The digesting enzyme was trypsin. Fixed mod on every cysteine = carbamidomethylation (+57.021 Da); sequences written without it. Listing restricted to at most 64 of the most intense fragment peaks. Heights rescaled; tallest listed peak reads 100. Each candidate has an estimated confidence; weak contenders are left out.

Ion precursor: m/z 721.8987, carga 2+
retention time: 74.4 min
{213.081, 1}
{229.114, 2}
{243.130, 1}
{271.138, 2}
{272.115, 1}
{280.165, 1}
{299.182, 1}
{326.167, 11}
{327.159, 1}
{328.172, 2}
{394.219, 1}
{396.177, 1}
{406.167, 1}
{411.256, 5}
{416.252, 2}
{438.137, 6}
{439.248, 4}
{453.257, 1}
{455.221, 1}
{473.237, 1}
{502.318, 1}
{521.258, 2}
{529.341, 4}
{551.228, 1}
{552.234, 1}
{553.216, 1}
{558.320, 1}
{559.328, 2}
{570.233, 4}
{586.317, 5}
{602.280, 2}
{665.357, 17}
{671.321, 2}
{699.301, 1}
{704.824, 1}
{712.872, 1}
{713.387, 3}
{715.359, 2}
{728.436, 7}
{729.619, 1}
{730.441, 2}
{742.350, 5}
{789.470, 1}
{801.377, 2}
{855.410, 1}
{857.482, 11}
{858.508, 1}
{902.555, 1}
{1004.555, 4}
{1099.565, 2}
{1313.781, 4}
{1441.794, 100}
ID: LPDIFEAQIAGLR
Posterior probability: 99%
Modifications: none
Monoisotopic mass: 1441.7929 Da
Error: -7.0 ppm
Share of listed intensity explained: 33%
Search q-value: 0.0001
From protein: Keratin, type II cytoskeletal 7 (KRT7, P08729)
Taxon: Homo sapiens
Neutral mass: 1441.783 Da
Residues whose order the peaks leave open: P2-D3, A7-Q8, A10-R13
Interpreted peaks: 326.167 is b(3) | 411.256 is a(4) | 416.252 is y(4) | 439.248 is b(4) | 473.237 is internal PDIF | 529.341 is y(5) | 558.320 is a(5) | 559.328 is y(10)++ | 586.317 is b(5) | 602.280 is internal PDIFE | 665.357 is y(12)++ | 713.387 is parent-NH3++ | 715.359 is b(6) | 728.436 is y(7) | 857.482 is y(8) | 1004.555 is y(9)